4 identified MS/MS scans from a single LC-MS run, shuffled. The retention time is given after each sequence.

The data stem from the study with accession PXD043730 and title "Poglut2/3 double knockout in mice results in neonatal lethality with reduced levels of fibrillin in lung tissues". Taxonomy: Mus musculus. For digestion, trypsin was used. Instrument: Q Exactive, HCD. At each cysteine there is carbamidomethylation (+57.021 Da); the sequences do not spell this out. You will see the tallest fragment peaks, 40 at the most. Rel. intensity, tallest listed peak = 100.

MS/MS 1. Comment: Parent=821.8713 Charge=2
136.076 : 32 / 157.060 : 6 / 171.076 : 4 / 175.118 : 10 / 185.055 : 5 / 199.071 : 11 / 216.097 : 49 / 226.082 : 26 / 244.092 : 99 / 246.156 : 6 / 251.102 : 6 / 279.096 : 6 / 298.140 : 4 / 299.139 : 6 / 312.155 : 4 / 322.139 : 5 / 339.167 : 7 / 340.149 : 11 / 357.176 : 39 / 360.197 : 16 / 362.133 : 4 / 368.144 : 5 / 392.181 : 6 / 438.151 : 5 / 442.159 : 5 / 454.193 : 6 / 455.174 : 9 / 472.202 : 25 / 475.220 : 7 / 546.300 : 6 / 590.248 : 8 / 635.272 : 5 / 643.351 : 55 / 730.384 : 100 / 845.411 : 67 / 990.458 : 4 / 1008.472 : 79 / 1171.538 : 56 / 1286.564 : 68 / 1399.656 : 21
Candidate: NELDYYDSPSVNAR
P(correct): 99%
Ion assignments: 730.384 = y7+, 244.092 = b2+, 1008.472 = y9+, 1286.564 = y11+, 845.411 = y8+, 1171.538 = y10+, 643.351 = y6+, 216.097 = a2+, 357.176 = b3+, 136.076 = imm. Y, 226.082 = b2-H2O+, 472.202 = b4+, 1399.656 = y12+, 360.197 = y3+, 340.149 = b3-NH3+, 175.118 = y1+, 455.174 = b4-NH3+, 339.167 = b3-H2O+, 279.096 = internal DY, 251.102 = internal DY-CO, 392.181 = internal LDY, 546.300 = y5+, 246.156 = y2+, 454.193 = b4-H2O+, 635.272 = b5+, 442.159 = internal DYY, 990.458 = y9-H2O+
RT: 38.1 min

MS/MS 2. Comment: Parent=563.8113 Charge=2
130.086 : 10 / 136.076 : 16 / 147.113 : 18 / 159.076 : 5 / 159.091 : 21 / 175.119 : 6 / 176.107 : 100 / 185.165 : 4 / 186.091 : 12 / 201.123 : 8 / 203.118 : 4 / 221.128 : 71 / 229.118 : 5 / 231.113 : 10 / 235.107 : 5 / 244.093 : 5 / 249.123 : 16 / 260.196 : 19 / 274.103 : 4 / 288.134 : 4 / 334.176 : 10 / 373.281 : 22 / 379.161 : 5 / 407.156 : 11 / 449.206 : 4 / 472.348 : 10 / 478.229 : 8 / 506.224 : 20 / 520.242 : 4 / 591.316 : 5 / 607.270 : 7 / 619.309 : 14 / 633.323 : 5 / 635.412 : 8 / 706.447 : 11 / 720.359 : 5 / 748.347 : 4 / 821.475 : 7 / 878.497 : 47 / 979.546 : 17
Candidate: FTGDAYVILK
P(correct): 99%
Ion assignments: 221.128 = a2+, 878.497 = y8+, 373.281 = y3+, 260.196 = y2+, 147.113 = y1+, 979.546 = y9+, 136.076 = imm. Y, 249.123 = b2+, 706.447 = y6+, 407.156 = internal GDAY, 130.086 = y1-NH3+, 334.176 = internal AYV, 472.348 = y4+, 231.113 = b2-H2O+, 635.412 = y5+, 821.475 = y7+, 235.107 = internal AY, 159.076 = internal TG, 244.093 = internal GDA, 274.103 = internal TGD, 288.134 = b3-H2O+, 449.206 = internal DAYV
RT: 43.1 min

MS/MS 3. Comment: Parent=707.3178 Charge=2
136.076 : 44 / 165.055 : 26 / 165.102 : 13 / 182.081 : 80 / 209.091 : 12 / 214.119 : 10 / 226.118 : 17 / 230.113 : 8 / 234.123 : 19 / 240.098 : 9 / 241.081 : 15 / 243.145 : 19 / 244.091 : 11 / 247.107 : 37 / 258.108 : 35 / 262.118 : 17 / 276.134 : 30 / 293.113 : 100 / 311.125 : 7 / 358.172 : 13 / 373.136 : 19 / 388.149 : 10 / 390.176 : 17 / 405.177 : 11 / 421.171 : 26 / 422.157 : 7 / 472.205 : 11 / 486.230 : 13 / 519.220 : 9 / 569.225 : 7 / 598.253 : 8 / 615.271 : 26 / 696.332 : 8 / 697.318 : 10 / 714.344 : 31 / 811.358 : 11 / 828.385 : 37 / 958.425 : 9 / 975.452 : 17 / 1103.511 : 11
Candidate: NKDQEVNFQEY
P(correct): 99%
Ion assignments: 293.113 = y2-H2O+, 182.081 = y1+, 136.076 = imm. Y, 828.385 = b7+, 258.108 = internal QE, 714.344 = b6+, 276.134 = internal FQ, 421.171 = y3-H2O+, 615.271 = b5+, 234.123 = internal NF-CO, 243.145 = b2+, 373.136 = internal DQE, 975.452 = b8+, 226.118 = b2-NH3+, 390.176 = internal NFQ, 262.118 = internal NF, 358.172 = b3+, 486.230 = b4+, 472.205 = internal DQEV, 811.358 = b7-NH3+, 244.091 = internal DQ, 405.177 = internal FQE, 1103.511 = b9+, 697.318 = b6-NH3+, 214.119 = internal VN, 519.220 = internal NFQE, 240.098 = internal QE-H2O, 958.425 = b8-NH3+, 696.332 = b6-H2O+, 230.113 = internal QE-CO, 311.125 = y2+, 422.157 = y3-NH3+, 569.225 = y4-NH3+
RT: 34.5 min

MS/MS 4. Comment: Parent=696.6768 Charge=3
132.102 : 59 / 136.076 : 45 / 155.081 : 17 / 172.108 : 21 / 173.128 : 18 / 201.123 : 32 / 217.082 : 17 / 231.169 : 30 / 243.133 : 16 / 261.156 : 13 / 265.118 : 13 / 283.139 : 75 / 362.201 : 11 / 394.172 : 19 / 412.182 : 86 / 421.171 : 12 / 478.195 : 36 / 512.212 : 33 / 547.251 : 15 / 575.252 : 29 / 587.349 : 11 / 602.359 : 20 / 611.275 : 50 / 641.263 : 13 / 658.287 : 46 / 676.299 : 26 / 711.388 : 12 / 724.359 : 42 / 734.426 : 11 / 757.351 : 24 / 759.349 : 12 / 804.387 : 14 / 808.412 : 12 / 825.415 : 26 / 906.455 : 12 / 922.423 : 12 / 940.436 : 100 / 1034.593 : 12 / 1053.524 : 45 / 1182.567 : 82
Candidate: DATSHVLTDLEPGQEYTVL
P(correct): 99%
Ion assignments: 940.436 = b9+, 412.182 = internal EPGQ, 1182.567 = b11+, 283.139 = internal PGQ, 132.102 = y1+, 611.275 = b6+, 136.076 = imm. Y, 1053.524 = b10+, 724.359 = b7+, 478.195 = internal GQEY, 512.212 = b5+, 201.123 = internal TV, 231.169 = y2+, 825.415 = b8+, 173.128 = internal TV-CO, 217.082 = internal TD, 155.081 = internal PG, 243.133 = internal LE, 265.118 = internal YT, 906.455 = y8+, 922.423 = b9-H2O+, 421.171 = internal QEY
RT: 57.5 min